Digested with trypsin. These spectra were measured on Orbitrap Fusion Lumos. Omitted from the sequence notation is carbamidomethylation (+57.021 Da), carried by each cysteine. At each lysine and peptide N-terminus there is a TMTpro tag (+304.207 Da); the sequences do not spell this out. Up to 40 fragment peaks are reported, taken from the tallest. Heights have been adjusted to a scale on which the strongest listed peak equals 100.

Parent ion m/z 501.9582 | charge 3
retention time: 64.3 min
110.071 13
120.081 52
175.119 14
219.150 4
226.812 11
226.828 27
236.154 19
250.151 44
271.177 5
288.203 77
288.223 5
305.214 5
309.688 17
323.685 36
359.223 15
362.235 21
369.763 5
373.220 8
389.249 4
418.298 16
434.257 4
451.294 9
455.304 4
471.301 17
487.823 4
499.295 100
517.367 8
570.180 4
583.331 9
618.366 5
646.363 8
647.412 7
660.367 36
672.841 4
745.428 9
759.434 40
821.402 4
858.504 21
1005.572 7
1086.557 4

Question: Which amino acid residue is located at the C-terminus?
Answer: Arginine, R.

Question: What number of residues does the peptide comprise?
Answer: Residues: 11.

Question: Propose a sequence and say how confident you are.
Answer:
  GHFVVGSIDIR | secure

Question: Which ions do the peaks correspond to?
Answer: 110.071 (H immonium), 120.081 (F immonium), 175.119 (y(1)), 250.151 (b(2)^2), 271.177 (y(2)-NH3), 288.203 (y(2)), 305.214 (intact tag), 323.685 (b(3)^2), 362.235 (b(1)), 373.220 (b(4)^2), 471.301 (a(2)), 499.295 (b(2)), 618.366 (a(3)), 646.363 (b(3)), 660.367 (y(6)), 745.428 (b(4)), 759.434 (y(7)), 858.504 (y(8)), 1005.572 (y(9))

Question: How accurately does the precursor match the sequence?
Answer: Error in ppm: -0.2 (calculated m/z 501.9583).

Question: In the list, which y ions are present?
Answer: y1, y2, y6, y7, y8 and y9.

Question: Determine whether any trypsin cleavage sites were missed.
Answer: No.

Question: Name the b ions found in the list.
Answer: b1, b2, b3 and b4.